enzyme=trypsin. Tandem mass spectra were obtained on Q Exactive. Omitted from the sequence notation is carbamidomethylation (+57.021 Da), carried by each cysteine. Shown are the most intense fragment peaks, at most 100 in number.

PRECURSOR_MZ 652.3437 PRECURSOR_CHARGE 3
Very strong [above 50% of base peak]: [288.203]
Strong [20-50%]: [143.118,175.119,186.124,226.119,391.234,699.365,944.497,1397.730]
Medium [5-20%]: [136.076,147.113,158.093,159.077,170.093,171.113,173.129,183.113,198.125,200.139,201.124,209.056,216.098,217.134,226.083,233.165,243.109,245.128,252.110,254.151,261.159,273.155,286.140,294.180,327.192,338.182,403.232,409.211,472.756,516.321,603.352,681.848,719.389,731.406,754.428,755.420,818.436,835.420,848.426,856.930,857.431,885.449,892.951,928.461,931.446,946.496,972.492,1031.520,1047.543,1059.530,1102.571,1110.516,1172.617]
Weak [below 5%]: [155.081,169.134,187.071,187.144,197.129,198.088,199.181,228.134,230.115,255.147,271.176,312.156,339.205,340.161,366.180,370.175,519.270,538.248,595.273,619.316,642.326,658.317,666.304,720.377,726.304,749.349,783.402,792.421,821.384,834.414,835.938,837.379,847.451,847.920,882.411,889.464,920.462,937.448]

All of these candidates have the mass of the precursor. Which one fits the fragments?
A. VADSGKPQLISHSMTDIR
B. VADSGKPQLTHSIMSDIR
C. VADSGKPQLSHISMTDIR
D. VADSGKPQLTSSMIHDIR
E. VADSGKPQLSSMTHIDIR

E fits best. b and y ions matched: 13 for A, 13 for B, 15 for C, 14 for D and 18 for E.

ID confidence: very strong, 99%
Explained peaks: a2 at 143.12, y1-NH3 at 158.09, b2 at 171.11, y1 at 175.12, internal SGK-H2O at 255.15, y2-NH3 at 271.18, internal SGK at 273.16, b3 at 286.14, y2 at 288.20, y5 2+ at 327.19, internal PQL at 339.21, internal HID at 366.18, y3 at 403.23, y4 at 516.32, y17 3+ at 619.32, y11-NH3 2+ at 642.33, y12 2+ at 699.37, y6 at 754.43, b8 at 783.40, b16 2+ at 834.41, y7 at 885.45, y16 2+ at 892.95, y17 2+ at 928.46, y8 at 972.49, y9 at 1059.53, y10 at 1172.62, y12 at 1397.73